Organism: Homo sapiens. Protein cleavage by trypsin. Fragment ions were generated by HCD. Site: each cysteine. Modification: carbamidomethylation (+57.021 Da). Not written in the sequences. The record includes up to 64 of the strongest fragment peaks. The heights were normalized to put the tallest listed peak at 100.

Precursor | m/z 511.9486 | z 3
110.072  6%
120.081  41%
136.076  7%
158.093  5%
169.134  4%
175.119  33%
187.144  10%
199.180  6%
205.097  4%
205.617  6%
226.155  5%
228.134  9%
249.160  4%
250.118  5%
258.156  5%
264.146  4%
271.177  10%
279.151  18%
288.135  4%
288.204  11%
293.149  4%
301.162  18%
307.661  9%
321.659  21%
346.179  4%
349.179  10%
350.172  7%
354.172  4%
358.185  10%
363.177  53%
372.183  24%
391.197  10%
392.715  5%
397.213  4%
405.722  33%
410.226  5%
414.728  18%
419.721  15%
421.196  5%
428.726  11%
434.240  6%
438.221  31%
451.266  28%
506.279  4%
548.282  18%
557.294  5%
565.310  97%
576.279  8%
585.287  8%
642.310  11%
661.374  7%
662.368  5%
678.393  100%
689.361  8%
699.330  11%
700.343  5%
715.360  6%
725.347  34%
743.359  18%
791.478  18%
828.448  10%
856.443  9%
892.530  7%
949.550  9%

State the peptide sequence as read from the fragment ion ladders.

Precursor neutral mass is 1532.824 Da (m/z 511.9486, charge state 3+).

y series from the C-terminal end, starting value H2O + H+ (19.018):
y1 175.119: +156.101 = R
y2 288.204: +113.085 = L/I
y3 451.266: +163.062 = Y
y4 565.310: +114.044 = N
y5 678.393: +113.083 = L/I
y6 791.478: +113.085 = L/I
y7 892.530: +101.052 = T
y8 949.550: +57.020 = G
How far from the last y ion to MH+? 584.28 = unidentified residues

b ions read from the N-terminal end; the starting point is a proton (1.007):
b(n) 301.162: +300.155 = unidentified residues
b(n) 438.221: +137.059 = H
b(n) 585.287: +147.066 = F
b(n) 642.310: +57.023 = G
b(n) 743.359: +101.049 = T
b(n) 856.443: +113.084 = L/I

What the steps support is <300.155>HFGTLLNYLR; they leave the rest open. L stands for leucine or isoleucine, which have the same mass.

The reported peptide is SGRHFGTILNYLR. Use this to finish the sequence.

The gap of 300.155 is SGR, calculated 300.155.
Peptide mass: 1532.821 Da (calculated).

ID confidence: 0.99
Fragment annotation: 110.07 is immonium H, 120.08 is immonium F, 136.08 is immonium Y, 158.09 is y1-NH3, 175.12 is y1, 205.10 is internal-FG, 228.13 is internal-LN, 271.18 is y2-NH3, 288.20 is y2, 293.15 is b5++, 301.16 is b3, 321.66 is b6++, 363.18 is b7-H2O++, 372.18 is b7++, 391.20 is internal-LNY, 410.23 is a4, 419.72 is b8-H2O++, 421.20 is b4-NH3, 428.73 is b8++, 434.24 is y3-NH3, 438.22 is b4, 451.27 is y3, 548.28 is y4-NH3, 557.29 is a5, 565.31 is y4, 585.29 is b5, 642.31 is b6, 661.37 is y5-NH3, 678.39 is y5, 715.36 is a7, 725.35 is b7-H2O, 743.36 is b7, 791.48 is y6, 828.45 is a8, 856.44 is b8, 892.53 is y7, 949.55 is y8